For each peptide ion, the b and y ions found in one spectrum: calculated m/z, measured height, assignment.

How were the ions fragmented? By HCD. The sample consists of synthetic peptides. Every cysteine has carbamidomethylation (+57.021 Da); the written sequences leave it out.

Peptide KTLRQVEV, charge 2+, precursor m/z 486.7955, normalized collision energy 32
118.086 15 y1
363.735 15 b6++
422.748 10 y7++
428.256 41 b7++
627.394 10 b5
630.357 10 y5
726.462 22 b6
743.441 40 y6
844.489 100 y7
855.505 25 b7

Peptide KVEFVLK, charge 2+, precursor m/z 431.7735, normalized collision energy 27
147.113 83 y1
228.171 8 b2
260.197 47 y2
357.213 6 b3
359.265 11 y3
504.282 11 b4
506.334 23 y4
603.350 33 b5
635.376 85 y5
716.434 20 b6
734.445 100 y6

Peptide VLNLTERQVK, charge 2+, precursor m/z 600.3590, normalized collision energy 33
147.113 100 y1
213.160 51 b2
246.181 17 y2
327.203 23 b3
374.240 13 y3
477.772 13 b8++
494.283 43 y8++
530.341 13 y4
550.825 30 y9++
659.383 19 y5
760.431 43 y6
873.515 32 y7
987.558 96 y8

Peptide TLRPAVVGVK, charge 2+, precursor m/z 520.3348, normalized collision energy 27
147.113 100 y1
215.139 7 b2
246.181 19 y2
303.203 43 y3
319.703 3 b6++
369.237 9 b7++
371.240 20 b3
397.748 44 b8++
402.271 21 y4
413.269 3 y8++
447.282 9 b9++
469.811 3 y9++
501.340 2 y5
539.330 4 b5
572.377 1 y6
638.398 32 b6
669.429 30 y7
737.467 38 b7
794.488 89 b8
825.531 2 y8
893.557 91 b9

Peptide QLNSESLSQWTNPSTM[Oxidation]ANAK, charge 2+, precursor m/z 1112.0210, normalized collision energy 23
403.230 8 y4
550.265 8 y5
572.267 8 b5
772.384 15 b7
835.398 100 y8
949.441 46 y9
987.474 15 b9
991.450 8 y18++
1050.488 46 y10
1173.553 15 b10
1236.568 38 y11
1274.601 8 b11
1364.626 15 y12
1388.644 23 b12
1451.658 23 y13

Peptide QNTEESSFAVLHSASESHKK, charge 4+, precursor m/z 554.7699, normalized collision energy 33
147.113 37 y1
243.109 16 b2
275.208 7 y2
408.223 4 y11+++
431.902 4 y12+++
473.199 6 b4
480.925 6 y13+++
499.299 13 y4
505.754 52 y9++
562.296 54 y10++
602.242 11 b5
611.831 45 y11++
647.349 100 y12++
715.373 23 y6
720.883 45 y13++
764.399 31 y14++
786.410 20 y7
807.915 14 y15++
872.437 7 y16++
873.442 53 y8
1010.501 34 y9
1123.585 6 y10

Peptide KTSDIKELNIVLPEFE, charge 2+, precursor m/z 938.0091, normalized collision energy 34
148.060 17 y1
230.150 3 b2
295.129 65 y2
424.171 5 y3
432.209 8 b4
515.282 4 b9++
521.224 100 y4
545.293 14 b5
571.824 12 b10++
621.359 6 b11++
634.308 19 y5
673.388 9 b6
677.901 4 b12++
802.430 7 b7
915.515 8 b8
1029.557 10 b9
1142.642 15 b10
1241.710 18 b11
1354.794 23 b12

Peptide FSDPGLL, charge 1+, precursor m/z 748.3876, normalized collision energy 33
245.186 16 y2
302.207 6 y3
350.135 12 b3
399.260 100 y4
504.209 16 b5
514.287 6 y5
617.293 31 b6

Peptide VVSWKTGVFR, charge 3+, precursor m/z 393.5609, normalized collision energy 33
175.119 24 y1
199.144 7 b2
322.187 5 y2
354.214 10 y6++
421.256 2 y3
447.253 5 y7++
478.277 30 y4
490.769 10 y8++
540.303 2 y9++
579.325 100 y5
707.420 69 y6
893.499 6 y7
980.531 3 y8

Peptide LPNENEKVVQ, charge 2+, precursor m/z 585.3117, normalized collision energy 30
147.076 82 y1
211.144 21 b2
246.145 24 y2
325.187 8 b3
454.230 8 b4
462.743 8 b8++
528.770 100 y9++
568.273 5 b5
697.315 8 b6
716.394 5 y6
825.410 5 b7
845.436 11 y7
924.479 13 b8
959.479 24 y8
1023.547 21 b9
1056.532 5 y9

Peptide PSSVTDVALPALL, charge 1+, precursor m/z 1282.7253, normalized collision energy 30
185.092 9 b2
245.186 5 y2
272.124 10 b3
371.193 32 b4
413.276 37 y4
472.240 32 b5
526.360 14 y5
587.267 98 b6
686.336 49 b7
757.373 100 b8
870.457 44 b9
967.509 7 b10
1038.547 12 b11
1151.631 5 b12

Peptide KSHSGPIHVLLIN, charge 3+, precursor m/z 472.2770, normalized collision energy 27
133.061 78 y1
246.145 6 y2
422.725 16 b8++
472.259 35 b9++
528.801 67 b10++
585.343 100 b11++
641.885 25 b12++
707.383 1 b7

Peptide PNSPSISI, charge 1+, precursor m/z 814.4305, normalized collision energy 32
212.103 59 b2
219.134 21 y2
299.135 100 b3
332.218 8 y3
396.188 8 b4
483.220 35 b5
516.303 71 y5
596.304 19 b6
603.335 18 y6
683.336 12 b7

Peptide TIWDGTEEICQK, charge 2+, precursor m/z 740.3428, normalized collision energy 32
147.113 11 y1
215.139 54 b2
275.171 15 y2
401.218 6 b3
435.202 100 y3
516.245 3 b4
548.286 47 y4
573.267 1 b5
633.277 6 y10++
677.329 36 y5
803.357 4 b7
806.371 32 y6
907.419 18 y7
932.400 1 b8
964.440 88 y8
1079.467 74 y9
1265.547 74 y10